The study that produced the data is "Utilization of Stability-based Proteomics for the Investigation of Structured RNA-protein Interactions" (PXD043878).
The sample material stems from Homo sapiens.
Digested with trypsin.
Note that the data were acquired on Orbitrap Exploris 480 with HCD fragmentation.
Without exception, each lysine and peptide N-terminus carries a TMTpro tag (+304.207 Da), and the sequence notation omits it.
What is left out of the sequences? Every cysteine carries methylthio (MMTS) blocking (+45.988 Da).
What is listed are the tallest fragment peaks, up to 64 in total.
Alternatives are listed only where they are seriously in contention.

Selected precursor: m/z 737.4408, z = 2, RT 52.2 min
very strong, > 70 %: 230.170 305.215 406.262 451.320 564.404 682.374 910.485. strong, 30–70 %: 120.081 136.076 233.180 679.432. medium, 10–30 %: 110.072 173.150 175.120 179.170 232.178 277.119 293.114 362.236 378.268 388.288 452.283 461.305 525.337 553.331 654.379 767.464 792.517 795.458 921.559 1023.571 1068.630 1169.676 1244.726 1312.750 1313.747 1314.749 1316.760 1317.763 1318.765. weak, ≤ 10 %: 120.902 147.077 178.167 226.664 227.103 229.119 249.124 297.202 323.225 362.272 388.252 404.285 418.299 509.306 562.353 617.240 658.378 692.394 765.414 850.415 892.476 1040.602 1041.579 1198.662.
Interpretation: TFEIDLK (0.99)
PTMs: only the fixed ones
Matched intensity: 57%
Backbone bonds with an ion: 6 of 6
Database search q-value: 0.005
Organism: Homo sapiens
Specificity: one end was not made by the enzyme
Peak identities: 120.081 immonium F, 229.119 internal-ID, 249.124 internal-FE-CO, 277.119 internal-FE, 305.215 tag ion, 378.268 a1, 388.252 y4-NH3^2, 406.262 b1, 451.320 y1, 525.337 a2, 553.331 b2, 564.404 y2, 654.379 a3, 679.432 y3, 682.374 b3, 767.464 a4, 792.517 y4, 795.458 b4, 892.476 b5-H2O, 910.485 b5, 921.559 y5, 1023.571 b6, 1068.630 y6